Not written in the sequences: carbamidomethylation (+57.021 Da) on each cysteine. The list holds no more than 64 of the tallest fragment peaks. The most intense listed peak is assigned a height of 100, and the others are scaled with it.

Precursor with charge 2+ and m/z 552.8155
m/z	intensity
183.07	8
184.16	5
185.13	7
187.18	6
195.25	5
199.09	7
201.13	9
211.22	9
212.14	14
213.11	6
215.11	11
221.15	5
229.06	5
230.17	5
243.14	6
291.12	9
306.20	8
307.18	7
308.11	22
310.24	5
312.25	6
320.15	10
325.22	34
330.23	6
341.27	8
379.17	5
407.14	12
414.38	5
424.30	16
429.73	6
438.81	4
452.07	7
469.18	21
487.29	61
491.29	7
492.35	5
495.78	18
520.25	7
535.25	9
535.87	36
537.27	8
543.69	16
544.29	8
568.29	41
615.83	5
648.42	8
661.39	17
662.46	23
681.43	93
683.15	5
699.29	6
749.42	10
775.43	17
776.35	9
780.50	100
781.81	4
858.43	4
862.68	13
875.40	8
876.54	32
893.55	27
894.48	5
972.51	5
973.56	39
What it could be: {"NPLVLVYMR": "99%"}
PTMs: none
Formula: C51H85N13O12S
Theoretical neutral mass: 1103.6161 Da
Precursor mass error: +0.3 ppm
Share of listed intensity explained: 54%
Bond coverage: 7 of 8
From protein: Deubiquitinase OTUD6B (Otud6b, Q8K2H2)
Stretches of unproven order: M8-R9
Identified fragments:
b2-NH3: 195.25
b2: 212.14
y2: 306.20
b3-NH3: 308.11
b3: 325.22
y5^2: 341.27
b4: 424.30
y3: 469.18
y8^2: 495.78
b5-NH3: 520.25
b5: 537.27
precursor-H2O^2: 543.69
y4: 568.29
y5: 681.43
y6: 780.50
y7-NH3: 876.54
y7: 893.55
y7 iso1: 894.48
y8-NH3: 973.56

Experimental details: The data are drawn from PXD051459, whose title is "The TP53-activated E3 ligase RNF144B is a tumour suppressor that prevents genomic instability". Sample from Mus musculus. Sample conditions: material: oncogene-expressing (E1A, HRas G12V) mouse embryonic fibroblasts; genotype: Rnf144b knockdown (shRNA); medium: DMEM with 10% FBS. Digest: trypsin. Acquisition: HCD on Orbitrap Eclipse. Fragment masses are of low resolution, good to about 0.5 m/z.